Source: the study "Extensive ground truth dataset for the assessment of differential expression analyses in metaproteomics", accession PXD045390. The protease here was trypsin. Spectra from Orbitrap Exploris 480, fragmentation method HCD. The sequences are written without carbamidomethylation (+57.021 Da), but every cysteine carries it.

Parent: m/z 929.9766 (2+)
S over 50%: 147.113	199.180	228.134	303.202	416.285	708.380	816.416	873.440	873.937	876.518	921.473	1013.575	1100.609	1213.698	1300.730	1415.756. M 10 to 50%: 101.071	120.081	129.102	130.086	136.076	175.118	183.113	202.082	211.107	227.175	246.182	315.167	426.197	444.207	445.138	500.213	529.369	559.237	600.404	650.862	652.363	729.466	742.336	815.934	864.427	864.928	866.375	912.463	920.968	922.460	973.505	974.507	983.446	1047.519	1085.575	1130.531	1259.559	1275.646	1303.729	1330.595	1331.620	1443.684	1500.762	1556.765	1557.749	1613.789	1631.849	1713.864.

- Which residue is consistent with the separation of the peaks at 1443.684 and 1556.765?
  Observed 113.081, residue mass 113.084, matched to leucine or isoleucine (L/I).

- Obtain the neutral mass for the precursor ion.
  1857.939 Da, which is the difference m/z − 1.00728 multiplied by 2.

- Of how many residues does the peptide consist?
  17 residues long.

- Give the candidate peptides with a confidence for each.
  INSEN(deam)SLSHFEALLGVK (prob. 99%)

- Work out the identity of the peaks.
  303.202 (y3); 1100.609 (y10); 1415.756 (y13); 147.113 (y1); 228.134 (b2); 816.416 (y15 2+); 921.473 (p-NH3 2+); 873.937 (y16 2+ isotope); 199.180 (int. LL-CO); 1013.575 (y9); 873.440 (y16 2+); 1300.730 (y12); 416.285 (y4); 1213.698 (y11); 708.380 (y13 2+); 876.518 (y8); 129.102 (y1-H2O); 227.175 (int. LL); 920.968 (p-H2O 2+); 864.928 (y16-NH3 2+); 1443.684 (b13); 600.404 (y6); 1556.765 (b14); 1330.595 (b12); 650.862 (y12 2+); 1631.849 (y15); 120.081 (immonium F); 130.086 (y1-NH3); 864.427 (y16-H2O 2+); 246.182 (y2); 315.167 (b3); 559.237 (b5); 1259.559 (b11); 211.107 (b2-NH3); 529.369 (y5); 202.082 (int. NS); 444.207 (b4); 426.197 (b4-H2O); 1130.531 (b10); 983.446 (b9); 1613.789 (b15); 742.336 (b7-NH3)